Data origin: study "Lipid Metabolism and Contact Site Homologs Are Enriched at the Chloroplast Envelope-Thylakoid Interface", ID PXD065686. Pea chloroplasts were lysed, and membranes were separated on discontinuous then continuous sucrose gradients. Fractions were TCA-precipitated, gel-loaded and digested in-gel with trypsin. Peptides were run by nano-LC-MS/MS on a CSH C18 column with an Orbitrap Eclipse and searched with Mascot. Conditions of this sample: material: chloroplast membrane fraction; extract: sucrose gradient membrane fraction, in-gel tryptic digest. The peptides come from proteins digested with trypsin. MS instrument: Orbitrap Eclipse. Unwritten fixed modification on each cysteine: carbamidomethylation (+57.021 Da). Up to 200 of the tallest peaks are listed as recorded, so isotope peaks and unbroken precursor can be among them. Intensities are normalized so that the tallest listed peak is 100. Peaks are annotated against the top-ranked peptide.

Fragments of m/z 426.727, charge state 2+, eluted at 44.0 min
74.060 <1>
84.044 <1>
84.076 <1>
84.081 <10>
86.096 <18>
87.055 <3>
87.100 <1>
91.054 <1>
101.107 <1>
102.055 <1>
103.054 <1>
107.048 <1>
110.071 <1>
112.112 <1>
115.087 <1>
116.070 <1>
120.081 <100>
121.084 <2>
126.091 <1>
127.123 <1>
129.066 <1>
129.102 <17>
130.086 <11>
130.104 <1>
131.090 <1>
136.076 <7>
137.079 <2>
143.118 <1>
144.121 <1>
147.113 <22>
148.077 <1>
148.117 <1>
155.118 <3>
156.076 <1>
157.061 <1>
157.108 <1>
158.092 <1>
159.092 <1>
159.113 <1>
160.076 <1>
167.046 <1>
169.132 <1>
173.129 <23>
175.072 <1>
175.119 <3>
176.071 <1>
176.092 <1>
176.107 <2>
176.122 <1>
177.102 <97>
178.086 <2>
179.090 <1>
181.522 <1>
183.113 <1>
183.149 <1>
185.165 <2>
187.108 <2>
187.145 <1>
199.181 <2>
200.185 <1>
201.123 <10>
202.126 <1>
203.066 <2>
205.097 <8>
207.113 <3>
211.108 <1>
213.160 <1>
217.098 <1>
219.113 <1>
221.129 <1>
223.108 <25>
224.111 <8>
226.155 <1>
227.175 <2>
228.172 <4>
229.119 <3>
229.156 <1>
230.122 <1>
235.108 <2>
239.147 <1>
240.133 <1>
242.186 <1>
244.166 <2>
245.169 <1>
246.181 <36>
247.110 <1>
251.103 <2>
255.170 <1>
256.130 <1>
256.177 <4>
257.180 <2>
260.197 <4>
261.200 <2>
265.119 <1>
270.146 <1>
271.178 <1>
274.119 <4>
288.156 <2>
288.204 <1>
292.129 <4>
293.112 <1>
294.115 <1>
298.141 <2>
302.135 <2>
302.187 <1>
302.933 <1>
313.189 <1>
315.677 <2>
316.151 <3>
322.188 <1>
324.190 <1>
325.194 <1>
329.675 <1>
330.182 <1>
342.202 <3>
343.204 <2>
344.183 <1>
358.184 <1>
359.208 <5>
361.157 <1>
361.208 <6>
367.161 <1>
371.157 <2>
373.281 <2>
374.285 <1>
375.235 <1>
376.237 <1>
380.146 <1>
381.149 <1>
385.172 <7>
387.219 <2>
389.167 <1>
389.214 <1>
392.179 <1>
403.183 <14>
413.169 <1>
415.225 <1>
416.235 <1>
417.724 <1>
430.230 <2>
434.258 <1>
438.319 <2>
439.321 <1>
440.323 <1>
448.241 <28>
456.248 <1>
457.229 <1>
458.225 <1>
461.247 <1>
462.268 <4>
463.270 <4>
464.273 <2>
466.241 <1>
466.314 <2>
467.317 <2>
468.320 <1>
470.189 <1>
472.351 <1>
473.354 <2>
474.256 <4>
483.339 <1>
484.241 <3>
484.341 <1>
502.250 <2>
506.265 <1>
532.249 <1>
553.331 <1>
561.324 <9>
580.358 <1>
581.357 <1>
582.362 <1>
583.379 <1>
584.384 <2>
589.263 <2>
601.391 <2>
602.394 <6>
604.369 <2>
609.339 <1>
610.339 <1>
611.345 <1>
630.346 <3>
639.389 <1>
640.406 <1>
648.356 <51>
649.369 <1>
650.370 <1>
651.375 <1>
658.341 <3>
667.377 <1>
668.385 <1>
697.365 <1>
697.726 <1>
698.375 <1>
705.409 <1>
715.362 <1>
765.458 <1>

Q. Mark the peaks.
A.
y1 +K	147.11
y2 +V	246.18
y3 +D	361.21
y4 +S	448.24
y5 +I	561.32
y6 +S	648.36
b2 +GF	205.10
b3 +S	292.13
y1-H2O	129.10
y1-NH3	130.09
y2-H2O	228.17
y2-NH3	229.16
y3-NH3	344.18
y4-H2O	430.23
y6-H2O	630.35
y6-H2O++	315.68
y7-H2O++	389.21
b3-H2O	274.12
b6-H2O	589.26
a2	177.10
parent-H2O++	417.72
SI-CO internal	173.13
SD-CO internal	175.07
SI-H2O internal	183.11
SI internal	201.12
SD internal	203.07
FS-CO internal	207.11
FS-H2O internal	217.10
FS internal	235.11
SIS-H2O internal	270.15
SIS internal	288.16
ISD-H2O internal	298.14
SDV internal	302.14
ISD internal	316.15
SISD internal	403.18
imm. K-NH3	84.08
imm. L/I	86.10
imm. K	101.11
imm. F	120.08
imm. L/I M+1	87.10
imm. F M+1	121.08
y1-H2O M+1	130.10
y1-NH3 M+1	131.09
y1 M+1	148.12
SI internal M+1	202.13

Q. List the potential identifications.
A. GFSISDVK, probability 0.99
Probably co-isolated: RVPLNSFSSIR (3+, m/z 425.91): y1 175.12, b2 256.18, y2 288.20, y3 375.24, y4 462.27, b4 466.31, b5 580.36, y5 609.34